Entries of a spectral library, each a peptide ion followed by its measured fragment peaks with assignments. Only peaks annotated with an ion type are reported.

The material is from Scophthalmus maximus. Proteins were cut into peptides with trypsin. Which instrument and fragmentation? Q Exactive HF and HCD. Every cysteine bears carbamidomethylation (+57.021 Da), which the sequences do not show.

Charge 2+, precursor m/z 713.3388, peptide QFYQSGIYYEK
120.081 : 12 (Imm-F)
129.102 : 17 (y1-H2O)
130.086 : 9 (y1-NH3)
136.076 : 100 (Imm-Y)
147.113 : 18 (y1)
216.099 : 3 (int. QS)
248.139 : 37 (a2)
258.122 : 8 (b2-H2O)
258.147 : 9 (y2-H2O)
259.108 : 5 (b2-NH3)
276.132 : 8 (b2)
276.158 : 9 (y2)
292.129 : 13 (int. YQ)
422.171 : 8 (b3-NH3)
439.214 : 29 (y3)
485.238 : 6 (y8-H2O++)
549.253 : 6 (b4-H2O)
550.240 : 5 (b4-NH3)
567.265 : 6 (b4)
584.269 : 3 (y4-H2O)
602.282 : 31 (y4)
693.302 : 5 (b6-H2O)
704.333 : 65 (precursor-H2O++)
772.386 : 27 (y6)
806.389 : 12 (b7-H2O)
841.402 : 5 (y7-H2O)
859.419 : 59 (y7)
969.459 : 16 (b8-H2O)
970.453 : 30 (y8-NH3)
987.480 : 20 (y8)
1132.516 : 5 (b9-H2O)
1133.525 : 6 (y9-NH3)
1150.541 : 40 (b9)
1261.562 : 6 (b10-H2O)
1297.630 : 6 (y10)
Posterior probability: 99%

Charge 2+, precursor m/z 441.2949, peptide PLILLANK
129.102 : 33 (y1-H2O)
130.086 : 8 (y1-NH3)
147.113 : 11 (y1)
183.149 : 100 (a2)
199.181 : 8 (int. LI-CO)
211.145 : 65 (b2)
227.176 : 13 (int. LI)
244.129 : 6 (y2-NH3)
261.157 : 18 (y2)
324.228 : 23 (b3)
332.193 : 21 (y3)
340.260 : 11 (int. LIL)
412.255 : 5 (int. LLAN)
437.316 : 6 (b4)
445.277 : 22 (y4)
550.396 : 6 (b5)
558.360 : 42 (y5)
671.446 : 79 (y6)
784.527 : 45 (y7)
Posterior probability: 90%